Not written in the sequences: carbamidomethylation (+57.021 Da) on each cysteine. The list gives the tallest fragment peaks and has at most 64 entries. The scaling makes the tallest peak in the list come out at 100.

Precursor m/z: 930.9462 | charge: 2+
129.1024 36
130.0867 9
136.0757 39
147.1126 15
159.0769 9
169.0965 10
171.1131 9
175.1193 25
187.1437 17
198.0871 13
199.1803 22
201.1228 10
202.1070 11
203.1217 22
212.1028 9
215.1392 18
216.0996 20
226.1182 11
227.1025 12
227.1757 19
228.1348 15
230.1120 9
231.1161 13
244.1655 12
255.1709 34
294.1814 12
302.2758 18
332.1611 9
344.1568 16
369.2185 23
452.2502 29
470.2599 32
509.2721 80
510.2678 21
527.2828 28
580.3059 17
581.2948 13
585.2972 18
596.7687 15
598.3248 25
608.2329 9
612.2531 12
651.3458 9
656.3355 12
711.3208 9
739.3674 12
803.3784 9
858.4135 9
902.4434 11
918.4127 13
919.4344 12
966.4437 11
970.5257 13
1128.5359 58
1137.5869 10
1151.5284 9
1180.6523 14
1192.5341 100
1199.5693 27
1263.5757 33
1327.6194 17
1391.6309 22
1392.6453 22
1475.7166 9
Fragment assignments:
y1-H2O: 129.1024
y1-NH3: 130.0867
imm. Y: 136.0757
y1: 147.1126
internal-TG: 159.0769
internal-AP: 169.0965
internal-NT-H2O: 198.0871
internal-TGA-H2O: 212.1028
internal-NT: 216.0996
internal-PE: 227.1025
a2: 227.1757
internal-IN: 228.1348
internal-TGA: 230.1120
b2: 255.1709
y2: 294.1814
internal-NTGA: 344.1568
b3: 369.2185
b4-H2O: 452.2502
b4: 470.2599
b5-H2O: 509.2721
b5: 527.2828
b6-H2O: 580.3059
b6-NH3: 581.2948
y4: 585.2972
y9++: 596.7687
b6: 598.3248
b7-H2O: 651.3458
y5: 656.3355
y6: 803.3784
y7-CH4SO: 902.4434
y7: 966.4437
y9-CH4SO: 1128.5359
y9: 1192.5341
y10-CH4SO: 1199.5693
y10: 1263.5757
y12: 1391.6309
y12 13C: 1392.6453
Match: (fo)-LINTGAAPEYM(ox)AYQFK - 0.75

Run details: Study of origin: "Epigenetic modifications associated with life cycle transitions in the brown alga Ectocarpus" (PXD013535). The sample under study is from Ectocarpus siliculosus. Histones acid-extracted from isolated nuclei, TCA-precipitated, separated on 14% SDS-PAGE; bands excised and digested with trypsin/LysC (or chymotrypsin, ArgC, elastase); nanoLC-MS/MS on Q Exactive HF-X or TripleTOF 6600, Mascot search. Experimental condition: strain: Ec32; material: histones from isolated nuclei; extract: acid-extracted histones, SDS-PAGE gel band, protease digest. The digesting enzyme was trypsin. Spectra were recorded on Q Exactive HF-X using HCD fragmentation.